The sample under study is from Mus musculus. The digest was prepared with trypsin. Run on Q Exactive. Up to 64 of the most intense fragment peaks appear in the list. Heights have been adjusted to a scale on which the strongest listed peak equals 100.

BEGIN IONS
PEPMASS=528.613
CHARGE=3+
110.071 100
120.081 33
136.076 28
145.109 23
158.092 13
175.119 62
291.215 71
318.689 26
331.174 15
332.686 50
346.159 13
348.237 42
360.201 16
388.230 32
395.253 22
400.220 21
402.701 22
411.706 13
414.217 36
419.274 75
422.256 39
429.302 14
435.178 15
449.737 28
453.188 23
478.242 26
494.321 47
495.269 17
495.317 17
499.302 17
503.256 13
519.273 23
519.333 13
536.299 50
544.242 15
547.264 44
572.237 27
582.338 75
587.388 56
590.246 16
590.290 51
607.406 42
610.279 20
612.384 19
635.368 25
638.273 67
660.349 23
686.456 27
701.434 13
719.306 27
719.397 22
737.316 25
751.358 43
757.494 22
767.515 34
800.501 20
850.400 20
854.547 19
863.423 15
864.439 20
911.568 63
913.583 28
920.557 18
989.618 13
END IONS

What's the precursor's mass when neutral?
1582.817 Da, found by subtracting 1.00728 from the m/z and multiplying the difference by 3.

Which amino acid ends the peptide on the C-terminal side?
Lysine [K].

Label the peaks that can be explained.
291.215 -> y1, 422.256 -> y2, 536.299 -> y3, 635.368 -> y4, 453.188 -> b3, 590.246 -> b4, 737.316 -> b5, 850.400 -> b6, 519.273 -> y3-NH3, 435.178 -> b3-H2O, 572.237 -> b4-H2O, 719.306 -> b5-H2O, 110.071 -> imm. H, 120.081 -> imm. F, 145.109 -> intact tag

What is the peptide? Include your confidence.
EWHHFLVVNMK[+144.1021]
Estimated confidence: confident, 99%

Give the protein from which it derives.
Phosphatidylethanolamine-binding protein 1 (Pebp1, P70296), residues 83 to 93 (shared; other genes: 1).

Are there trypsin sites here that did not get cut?
No missed cleavages.

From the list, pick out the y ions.
y1, y2, y3 and y4.

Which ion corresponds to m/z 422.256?
The ion observed at m/z 422.256 is y2. It represents the last 2 residues (MK), charge 1+.